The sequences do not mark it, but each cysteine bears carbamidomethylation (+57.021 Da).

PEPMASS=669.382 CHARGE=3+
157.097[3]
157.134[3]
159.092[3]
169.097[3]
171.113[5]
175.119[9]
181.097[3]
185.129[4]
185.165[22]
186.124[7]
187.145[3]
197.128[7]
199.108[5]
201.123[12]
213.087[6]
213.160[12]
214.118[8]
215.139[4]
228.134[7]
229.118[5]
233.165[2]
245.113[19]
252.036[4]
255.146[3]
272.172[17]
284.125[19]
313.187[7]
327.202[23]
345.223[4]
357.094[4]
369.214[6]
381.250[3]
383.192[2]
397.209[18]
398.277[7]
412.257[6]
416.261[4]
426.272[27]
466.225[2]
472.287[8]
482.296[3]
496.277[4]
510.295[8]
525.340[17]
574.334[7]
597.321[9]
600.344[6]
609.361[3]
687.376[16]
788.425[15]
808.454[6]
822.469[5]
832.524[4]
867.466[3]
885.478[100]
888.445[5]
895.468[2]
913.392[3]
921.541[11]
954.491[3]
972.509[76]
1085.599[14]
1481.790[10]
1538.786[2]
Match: VINVVPADLISPTSQSIPR - confident, 99%
Modified residues: none
Elemental formula: C89H152N24O28
From protein: Uncharacterized protein (NEMVEDRAFT_v1g204606, A7RZU7)
Protein positions: 291-309
Precursor neutral mass: 2005.124 Da
Order not shown by the fragments: V1-I2, P6-D8, S16-I17
Assigned peaks:
- y_1, 175.119
- y_2, 272.172
- y_4, 472.287
- y_5, 600.344
- y_6, 687.376
- y_7, 788.425
- y_8, 885.478
- y_9, 972.509
- y_10, 1085.599
- y_14, 1481.790
- b_2, 213.160
- b_3, 327.202
- b_4, 426.272
- b_5, 525.340
- b_8, 808.454
- b_9, 921.541
- y_2-NH3, 255.146
- y_4-NH3++, 228.134
- y_8-H2O, 867.466
- y_9-H2O, 954.491
- a_2, 185.165
- a_4, 398.277
- PA internal, 169.097
- PT-CO internal, 171.113
- PT-H2O internal, 181.097
- NV-CO internal, 186.124
- VP internal, 197.128
- PT internal, 199.108
- IS internal, 201.123
- NV internal, 214.118
- DL internal, 229.118
- PAD internal, 284.125
- NVV internal, 313.187
- VPAD internal, 383.192
- PADL internal, 397.209
- PADLI internal, 510.295
- PADLIS internal, 597.321

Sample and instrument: Derived from Nematostella vectensis. The sample was digested using trypsin. The spectra were recorded on Q Exactive. Note that fragments of known charge are reported as if singly charged.